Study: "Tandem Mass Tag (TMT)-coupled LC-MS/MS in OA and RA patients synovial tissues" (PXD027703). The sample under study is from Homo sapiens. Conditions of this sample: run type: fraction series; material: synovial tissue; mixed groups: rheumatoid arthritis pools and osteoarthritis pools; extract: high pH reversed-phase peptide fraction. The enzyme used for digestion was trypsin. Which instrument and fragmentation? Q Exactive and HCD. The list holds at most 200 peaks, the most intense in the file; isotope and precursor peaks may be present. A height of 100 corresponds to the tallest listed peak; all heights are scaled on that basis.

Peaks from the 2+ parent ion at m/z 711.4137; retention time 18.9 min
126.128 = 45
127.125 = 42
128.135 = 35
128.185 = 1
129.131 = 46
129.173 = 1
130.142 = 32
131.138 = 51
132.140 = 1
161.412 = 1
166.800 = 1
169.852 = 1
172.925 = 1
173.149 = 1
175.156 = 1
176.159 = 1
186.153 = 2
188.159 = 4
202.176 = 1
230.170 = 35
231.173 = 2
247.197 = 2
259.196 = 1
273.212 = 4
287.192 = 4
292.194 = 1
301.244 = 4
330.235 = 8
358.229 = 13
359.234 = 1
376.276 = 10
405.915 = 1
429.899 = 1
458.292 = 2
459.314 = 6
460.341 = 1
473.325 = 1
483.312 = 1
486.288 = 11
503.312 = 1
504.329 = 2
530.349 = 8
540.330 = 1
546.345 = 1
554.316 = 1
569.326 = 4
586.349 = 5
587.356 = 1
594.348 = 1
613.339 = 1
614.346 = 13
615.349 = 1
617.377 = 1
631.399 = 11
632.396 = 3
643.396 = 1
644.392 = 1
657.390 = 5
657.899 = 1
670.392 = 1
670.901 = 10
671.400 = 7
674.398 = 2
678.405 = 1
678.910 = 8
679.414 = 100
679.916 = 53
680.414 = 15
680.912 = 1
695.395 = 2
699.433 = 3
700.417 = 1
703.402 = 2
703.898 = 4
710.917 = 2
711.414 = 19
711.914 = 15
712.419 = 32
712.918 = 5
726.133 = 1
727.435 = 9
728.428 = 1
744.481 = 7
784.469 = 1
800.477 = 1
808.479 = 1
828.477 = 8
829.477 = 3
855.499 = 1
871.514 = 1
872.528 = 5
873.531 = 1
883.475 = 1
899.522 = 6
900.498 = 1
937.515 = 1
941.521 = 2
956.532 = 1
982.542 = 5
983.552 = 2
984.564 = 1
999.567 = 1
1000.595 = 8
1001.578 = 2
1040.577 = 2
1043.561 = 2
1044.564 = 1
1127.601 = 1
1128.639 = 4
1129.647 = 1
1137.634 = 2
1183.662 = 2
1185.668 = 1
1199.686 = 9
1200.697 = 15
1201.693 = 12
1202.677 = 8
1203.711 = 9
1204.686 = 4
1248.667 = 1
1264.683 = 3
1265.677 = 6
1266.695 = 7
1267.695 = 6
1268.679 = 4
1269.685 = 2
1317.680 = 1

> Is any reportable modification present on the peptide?
Yes: a TMT 6/10/11-plex tag on the N-terminus, oxidation on M7 and a TMT 6/10/11-plex tag on K8.

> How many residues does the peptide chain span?
Its length is 8 residues.

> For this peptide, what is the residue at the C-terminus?
Lysine, written K.

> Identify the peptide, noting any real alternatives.
[TMT6plex]-QQQLTAM[Oxidation]K[TMT6plex], probability 99%

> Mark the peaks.
376.276 (y1); 594.348 (y3); 695.395 (y4); 808.479 (y5); 358.229 (b1); 486.288 (b2); 614.346 (b3); 727.435 (b4); 828.477 (b5); 899.522 (b6); 459.314 (y2-CH4SO); 530.349 (y3-CH4SO); 631.399 (y4-CH4SO); 744.481 (y5-CH4SO); 1000.595 (y7-CH4SO); 330.235 (a1); 458.292 (a2); 586.349 (a3); 699.433 (a4); 679.414 (parent-CH4SO++); 711.414 (parent++); 230.170 (intact tag); 126.128 (reporter); 127.125 (reporter); 128.135 (reporter); 129.131 (reporter); 130.142 (reporter); 131.138 (reporter); 132.140 (reporter isotope); 231.173 (intact tag isotope); 359.234 (b1 isotope); 587.356 (a3 isotope); 615.349 (b3 isotope); 632.396 (y4-CH4SO isotope); 679.916 (parent-CH4SO++ isotope); 680.414 (parent-CH4SO++ 2nd isotope); 680.912 (parent-CH4SO++ 3rd isotope); 711.914 (parent++ isotope); 829.477 (b5 isotope)